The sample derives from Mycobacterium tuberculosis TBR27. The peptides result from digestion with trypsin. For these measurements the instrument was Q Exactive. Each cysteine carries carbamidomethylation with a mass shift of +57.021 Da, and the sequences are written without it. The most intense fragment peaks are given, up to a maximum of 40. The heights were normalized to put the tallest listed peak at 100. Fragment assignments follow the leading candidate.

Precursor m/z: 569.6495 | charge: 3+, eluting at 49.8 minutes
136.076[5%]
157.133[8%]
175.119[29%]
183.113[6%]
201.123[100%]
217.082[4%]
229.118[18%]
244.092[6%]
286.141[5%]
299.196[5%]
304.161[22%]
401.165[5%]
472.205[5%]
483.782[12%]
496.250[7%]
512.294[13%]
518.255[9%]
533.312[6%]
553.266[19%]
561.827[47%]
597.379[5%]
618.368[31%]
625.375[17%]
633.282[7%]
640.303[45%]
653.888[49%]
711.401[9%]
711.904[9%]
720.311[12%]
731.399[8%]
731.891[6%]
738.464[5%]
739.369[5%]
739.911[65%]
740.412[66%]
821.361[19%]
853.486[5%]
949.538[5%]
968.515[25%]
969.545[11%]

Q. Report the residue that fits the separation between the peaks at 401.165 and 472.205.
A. The gap is 71.040, which matches alanine (A), residue mass 71.037.

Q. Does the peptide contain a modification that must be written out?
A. Negative.

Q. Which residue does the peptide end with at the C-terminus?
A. That is arginine (R).

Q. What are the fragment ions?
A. 175.119 = y1; 201.123 = a2; 229.118 = b2; 244.092 = internal-GDA; 286.141 = b3; 401.165 = b4; 472.205 = b5; 483.782 = y9 2+; 533.312 = y10 2+; 561.827 = y11 2+; 618.368 = y12 2+; 653.888 = y13 2+; 711.401 = y14 2+; 711.904 = y14 2+ isotope; 731.399 = y15-NH3 2+; 731.891 = y15-NH3 2+ isotope; 739.911 = y15 2+; 740.412 = y15 2+ isotope; 949.538 = y9-NH3

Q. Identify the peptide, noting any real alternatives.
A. {"DLGDALGVGGHVTALRR": "99%"}

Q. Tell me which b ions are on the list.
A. b2, b3, b4 and b5.

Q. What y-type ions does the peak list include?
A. y1, y9, y10, y11, y12, y13, y14 and y15.

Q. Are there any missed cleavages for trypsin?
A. n = 1; after R16.

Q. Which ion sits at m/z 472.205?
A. The ion b5 gives the peak at m/z 472.205; it corresponds to the first 5 residues (DLGDA), charge 1+.